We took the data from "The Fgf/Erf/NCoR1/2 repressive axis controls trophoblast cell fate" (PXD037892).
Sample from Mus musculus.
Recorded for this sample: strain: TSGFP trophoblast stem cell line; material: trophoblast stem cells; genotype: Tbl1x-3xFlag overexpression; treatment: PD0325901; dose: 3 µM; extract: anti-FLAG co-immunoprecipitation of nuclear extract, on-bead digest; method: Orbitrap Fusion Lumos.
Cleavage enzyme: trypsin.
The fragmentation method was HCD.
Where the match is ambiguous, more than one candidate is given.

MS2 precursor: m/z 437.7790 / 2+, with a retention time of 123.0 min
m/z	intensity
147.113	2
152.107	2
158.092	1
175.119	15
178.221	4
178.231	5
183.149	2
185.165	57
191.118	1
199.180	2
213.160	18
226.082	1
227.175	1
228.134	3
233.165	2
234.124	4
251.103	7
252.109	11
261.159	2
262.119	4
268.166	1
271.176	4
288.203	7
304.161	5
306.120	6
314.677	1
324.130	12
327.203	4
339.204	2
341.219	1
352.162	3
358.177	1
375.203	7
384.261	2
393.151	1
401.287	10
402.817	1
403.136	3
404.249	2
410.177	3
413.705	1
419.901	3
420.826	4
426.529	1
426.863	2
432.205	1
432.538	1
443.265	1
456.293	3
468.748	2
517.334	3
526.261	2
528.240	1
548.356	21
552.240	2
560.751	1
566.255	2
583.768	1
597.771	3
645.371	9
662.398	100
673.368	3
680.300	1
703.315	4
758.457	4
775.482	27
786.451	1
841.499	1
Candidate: VLNFLIR - 0.99
PTMs: none
Calculated monoisotopic mass: 873.5436 Da
Precursor error: -0.2 ppm
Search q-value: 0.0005
Observed mass: 873.543 Da
Stretches of unproven order: none
Explained peaks:
158.092: y1-NH3
175.119: y1
185.165: a2
199.180: internal-LI-CO
213.160: b2
227.175: internal-LI
228.134: internal-LN
233.165: internal-FL-CO
234.124: internal-NF-CO
261.159: internal-FL
262.119: internal-NF
271.176: y2-NH3
288.203: y2
327.203: b3
375.203: internal-LNF
384.261: y3-NH3
401.287: y3
548.356: y4
645.371: y5-NH3
662.398: y5
758.457: y6-NH3
775.482: y6